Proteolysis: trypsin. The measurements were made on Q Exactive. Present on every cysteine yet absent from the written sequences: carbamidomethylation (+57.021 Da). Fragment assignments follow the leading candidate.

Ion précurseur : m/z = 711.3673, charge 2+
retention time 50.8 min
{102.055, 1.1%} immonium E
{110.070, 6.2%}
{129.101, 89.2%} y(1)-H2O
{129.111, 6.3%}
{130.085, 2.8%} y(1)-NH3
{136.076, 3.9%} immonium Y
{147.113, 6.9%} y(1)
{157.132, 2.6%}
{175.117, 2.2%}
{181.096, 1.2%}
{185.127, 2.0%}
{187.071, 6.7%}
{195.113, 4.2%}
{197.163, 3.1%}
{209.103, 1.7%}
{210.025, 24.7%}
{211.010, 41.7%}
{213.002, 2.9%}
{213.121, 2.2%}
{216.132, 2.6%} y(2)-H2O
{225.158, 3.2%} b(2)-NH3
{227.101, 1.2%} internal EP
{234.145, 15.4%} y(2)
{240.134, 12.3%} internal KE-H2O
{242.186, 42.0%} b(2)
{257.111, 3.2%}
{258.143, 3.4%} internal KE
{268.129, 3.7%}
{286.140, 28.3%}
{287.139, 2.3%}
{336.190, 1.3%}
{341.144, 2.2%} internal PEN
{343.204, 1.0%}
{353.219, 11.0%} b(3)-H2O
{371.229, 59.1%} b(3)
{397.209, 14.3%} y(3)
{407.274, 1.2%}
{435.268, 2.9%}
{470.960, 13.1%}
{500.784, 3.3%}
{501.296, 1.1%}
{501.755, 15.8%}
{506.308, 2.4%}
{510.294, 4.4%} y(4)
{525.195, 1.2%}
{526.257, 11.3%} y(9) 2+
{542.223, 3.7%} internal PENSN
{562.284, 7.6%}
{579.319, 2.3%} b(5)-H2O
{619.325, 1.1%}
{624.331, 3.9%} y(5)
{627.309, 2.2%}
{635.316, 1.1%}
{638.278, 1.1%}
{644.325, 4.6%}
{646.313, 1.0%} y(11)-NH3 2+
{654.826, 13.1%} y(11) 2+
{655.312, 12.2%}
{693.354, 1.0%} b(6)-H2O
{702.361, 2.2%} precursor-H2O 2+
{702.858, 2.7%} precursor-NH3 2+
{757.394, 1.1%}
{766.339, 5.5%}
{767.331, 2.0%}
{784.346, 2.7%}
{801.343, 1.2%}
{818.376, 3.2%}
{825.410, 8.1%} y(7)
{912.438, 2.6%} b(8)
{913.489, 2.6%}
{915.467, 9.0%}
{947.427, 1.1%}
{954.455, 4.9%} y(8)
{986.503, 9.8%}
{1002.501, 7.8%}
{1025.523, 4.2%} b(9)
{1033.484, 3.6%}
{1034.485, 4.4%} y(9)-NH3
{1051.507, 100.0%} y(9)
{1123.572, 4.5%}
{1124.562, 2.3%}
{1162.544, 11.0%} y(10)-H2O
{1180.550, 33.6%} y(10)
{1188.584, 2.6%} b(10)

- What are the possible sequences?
  LKEPENSNIYSK (prob. 99%)

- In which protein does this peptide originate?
  PrkA AAA domain-containing protein (PA0588, Q9I5U9), residues 369 to 380.

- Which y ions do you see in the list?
  y1, y2, y3, y4, y5, y7, y8, y9, y10 and y11.

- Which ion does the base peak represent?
  m/z 1051.507 corresponds to y(9), i.e. the last 9 residues (PENSNIYSK), charge 1+.

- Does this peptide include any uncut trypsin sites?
  The missed-cleavage count is 1, with no cut after K2.